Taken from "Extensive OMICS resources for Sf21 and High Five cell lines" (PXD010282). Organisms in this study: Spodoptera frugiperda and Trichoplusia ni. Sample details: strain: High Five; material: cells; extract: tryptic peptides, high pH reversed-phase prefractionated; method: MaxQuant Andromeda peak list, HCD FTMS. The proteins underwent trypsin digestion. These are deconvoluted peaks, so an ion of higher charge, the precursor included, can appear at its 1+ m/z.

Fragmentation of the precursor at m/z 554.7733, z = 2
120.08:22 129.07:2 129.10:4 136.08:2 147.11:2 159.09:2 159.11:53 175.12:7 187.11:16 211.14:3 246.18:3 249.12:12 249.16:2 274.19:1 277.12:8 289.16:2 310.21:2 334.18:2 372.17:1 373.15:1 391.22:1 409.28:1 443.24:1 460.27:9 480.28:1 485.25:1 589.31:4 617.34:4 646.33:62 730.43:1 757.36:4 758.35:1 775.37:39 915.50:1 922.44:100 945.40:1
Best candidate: SVFEGEWVR (99%)
Modified residues: none
Molecular formula: C51H73N13O15
Calculated monoisotopic mass: 1107.5349 Da
Mass error: -2.6 ppm
Cleavages seen: 7 of 8
Neutral mass: 1107.532 Da
Ion assignments:
- 120.08: imm(F)
- 159.09: imm(W)
- 159.11: a2
- 175.12: y1
- 187.11: b2
- 249.12: int. FE-CO
- 274.19: y2
- 277.12: int. FE
- 334.18: b3
- 373.15: int. GEW
- 443.24: y3-NH3
- 460.27: y3
- 589.31: y4
- 646.33: y5
- 757.36: y6-H2O
- 758.35: y6-NH3
- 775.37: y6
- 922.44: y7